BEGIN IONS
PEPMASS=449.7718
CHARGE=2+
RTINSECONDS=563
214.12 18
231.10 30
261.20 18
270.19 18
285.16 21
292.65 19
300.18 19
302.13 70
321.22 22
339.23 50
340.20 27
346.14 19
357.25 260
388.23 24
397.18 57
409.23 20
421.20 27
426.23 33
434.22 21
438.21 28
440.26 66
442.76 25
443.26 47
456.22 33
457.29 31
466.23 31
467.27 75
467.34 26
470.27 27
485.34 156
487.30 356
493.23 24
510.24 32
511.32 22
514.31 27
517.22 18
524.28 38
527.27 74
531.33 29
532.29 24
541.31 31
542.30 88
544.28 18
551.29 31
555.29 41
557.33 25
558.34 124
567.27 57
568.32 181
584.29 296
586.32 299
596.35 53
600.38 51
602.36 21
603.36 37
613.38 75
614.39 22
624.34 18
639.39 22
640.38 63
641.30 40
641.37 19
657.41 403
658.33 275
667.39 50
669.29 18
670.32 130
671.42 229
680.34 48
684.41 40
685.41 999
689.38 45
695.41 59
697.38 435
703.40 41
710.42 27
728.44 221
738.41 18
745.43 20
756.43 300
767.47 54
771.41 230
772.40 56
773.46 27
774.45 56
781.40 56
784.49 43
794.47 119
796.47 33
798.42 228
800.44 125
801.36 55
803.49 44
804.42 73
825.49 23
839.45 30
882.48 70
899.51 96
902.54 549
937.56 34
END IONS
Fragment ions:
357.25: y3
485.34: y4
614.39: y5
784.49: y7
214.12: b2
285.16: b3
542.30: b5
467.34: y4-H2O
767.47: y7-NH3
524.28: b5-H2O
Proposed peptides:
1. NVAEKPIK	highly likely, 90%
PTMs: none; Elemental formula: C40H71N11O12; Monoisotopic mass: 897.5284 Da; Precursor mass error: +0.8 ppm; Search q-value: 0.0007; Order not fixed by the main ion series: P6-K8
Further peaks fit a co-eluting peptide: VMDVHDGK, 2+, precursor 450.71. Ions: b3 346.14, y4 456.22, y5 555.29, y6 670.32, y7 801.36

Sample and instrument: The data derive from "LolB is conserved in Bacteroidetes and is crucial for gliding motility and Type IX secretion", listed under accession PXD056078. The sample was obtained from Flavobacterium johnsoniae. The proteins underwent trypsin digestion. The data come from timsTOF Pro.